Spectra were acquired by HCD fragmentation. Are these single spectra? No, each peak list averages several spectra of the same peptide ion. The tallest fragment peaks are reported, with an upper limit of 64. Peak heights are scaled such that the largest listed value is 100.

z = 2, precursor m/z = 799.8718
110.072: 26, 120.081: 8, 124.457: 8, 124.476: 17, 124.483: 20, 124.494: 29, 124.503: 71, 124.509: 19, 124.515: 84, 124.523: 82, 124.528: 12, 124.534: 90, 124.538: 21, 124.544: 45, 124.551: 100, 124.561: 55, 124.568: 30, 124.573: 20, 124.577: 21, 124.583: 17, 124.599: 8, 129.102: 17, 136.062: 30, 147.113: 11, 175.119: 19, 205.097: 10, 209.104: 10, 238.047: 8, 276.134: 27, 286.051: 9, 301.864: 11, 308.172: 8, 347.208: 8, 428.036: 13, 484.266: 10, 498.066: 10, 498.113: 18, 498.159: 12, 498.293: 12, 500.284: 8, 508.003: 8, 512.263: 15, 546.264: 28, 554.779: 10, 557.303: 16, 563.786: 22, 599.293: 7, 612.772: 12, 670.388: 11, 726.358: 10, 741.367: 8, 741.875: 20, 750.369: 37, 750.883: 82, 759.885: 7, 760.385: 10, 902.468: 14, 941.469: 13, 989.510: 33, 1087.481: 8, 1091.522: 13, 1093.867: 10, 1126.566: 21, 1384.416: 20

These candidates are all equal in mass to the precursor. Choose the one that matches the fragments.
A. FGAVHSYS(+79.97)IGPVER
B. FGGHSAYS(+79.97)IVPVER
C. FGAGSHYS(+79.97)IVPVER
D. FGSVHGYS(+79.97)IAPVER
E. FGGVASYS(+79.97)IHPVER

Selected: A, FGAVHSYS(+79.97)IGPVER. Count of matched b and y ions: 10 for A, 4 for B, 5 for C, 4 for D and 4 for E.

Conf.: good
Peak assignments:
* 110.072 = Imm-H
* 120.081 = Imm-F
* 175.119 = y1
* 205.097 = b2
* 276.134 = b3
* 308.172 = internal AVH
* 484.266 = a5
* 500.284 = y4
* 512.263 = b5
* 557.303 = y5
* 563.786 = y10-98(2+)
* 599.293 = b6
* 612.772 = y10(2+)
* 670.388 = y6
* 750.883 = precursor-98(2+)
* 902.468 = y8-98
* 989.510 = y9-98
* 1087.481 = y9
* 1126.566 = y10-98